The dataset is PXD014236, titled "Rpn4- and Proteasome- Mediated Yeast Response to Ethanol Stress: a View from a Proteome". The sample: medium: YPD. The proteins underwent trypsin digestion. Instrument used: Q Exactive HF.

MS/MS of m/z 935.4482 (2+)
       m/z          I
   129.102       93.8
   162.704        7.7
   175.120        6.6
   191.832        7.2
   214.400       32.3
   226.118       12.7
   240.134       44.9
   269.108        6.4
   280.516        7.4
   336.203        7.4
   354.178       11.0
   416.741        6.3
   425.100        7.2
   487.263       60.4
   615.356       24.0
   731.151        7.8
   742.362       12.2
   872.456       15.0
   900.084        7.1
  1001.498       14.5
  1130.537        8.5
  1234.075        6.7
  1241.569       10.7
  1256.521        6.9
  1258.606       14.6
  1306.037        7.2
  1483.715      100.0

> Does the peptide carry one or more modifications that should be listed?
Affirmative: acetylation on the N-terminus.

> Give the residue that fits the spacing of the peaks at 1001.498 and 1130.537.
The spacing comes out at 129.039. That corresponds to glutamate (E), residue mass 129.043.

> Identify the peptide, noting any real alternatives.
(ac)-SEKPQQEEQEKPQSR
Estimated confidence: 0.99
Alternative assignments: none

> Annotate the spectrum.
1483.715 y12; 487.263 y4; 615.356 y5; 872.456 y7; 1258.606 y10; 1001.498 y8; 226.118 internal PQ; 742.362 y12++; 354.178 internal PQQ; 1241.569 y10-NH3; 1130.537 y9; 175.120 y1

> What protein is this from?
La protein homolog (LHP1, P33399), residues 2 to 16.

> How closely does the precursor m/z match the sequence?
A theoretical m/z of 935.4505 puts the error at -2.5 ppm.